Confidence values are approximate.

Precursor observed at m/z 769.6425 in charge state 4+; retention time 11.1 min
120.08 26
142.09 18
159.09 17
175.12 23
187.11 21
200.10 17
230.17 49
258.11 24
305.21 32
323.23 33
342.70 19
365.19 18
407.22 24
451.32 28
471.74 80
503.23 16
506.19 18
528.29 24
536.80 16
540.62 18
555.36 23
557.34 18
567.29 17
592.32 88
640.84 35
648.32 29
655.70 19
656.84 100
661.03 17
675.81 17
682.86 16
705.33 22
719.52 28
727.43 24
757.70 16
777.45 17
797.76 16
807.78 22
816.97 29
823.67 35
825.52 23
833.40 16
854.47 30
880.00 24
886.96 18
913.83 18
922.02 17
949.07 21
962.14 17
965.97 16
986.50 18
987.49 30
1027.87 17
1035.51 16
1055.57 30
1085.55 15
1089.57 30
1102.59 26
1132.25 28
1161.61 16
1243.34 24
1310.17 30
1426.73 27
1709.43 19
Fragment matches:
| m/z | ion |
|---|---|
| 305.21 | cleaved tag |
| 342.70 | b3(2+) |
| 365.19 | internal QHV |
| 407.22 | b4(2+) |
| 471.74 | b5(2+) |
| 528.29 | b6(2+) |
| 555.36 | b2 |
| 592.32 | b7(2+) |
| 648.32 | b8-NH3(2+) |
| 656.84 | b8(2+) |
| 1055.57 | b6 |
Peptide: [TMTpro]-LHEEEIQELQAQIQEQHVQIDVD
Est. probability: 45%
Also possible: nothing close
Neutral mass: 3074.541 Da

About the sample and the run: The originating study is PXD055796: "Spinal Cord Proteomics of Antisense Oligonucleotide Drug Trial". The sample derives from Homo sapiens. Sample details: run type: fraction series; material: spinal cord tissue; extract: high-pH reversed-phase peptide fraction; fraction: 43. Proteins were cut into peptides with trypsin. The measurements used Orbitrap Astral as the mass spectrometer and HCD for fragmentation.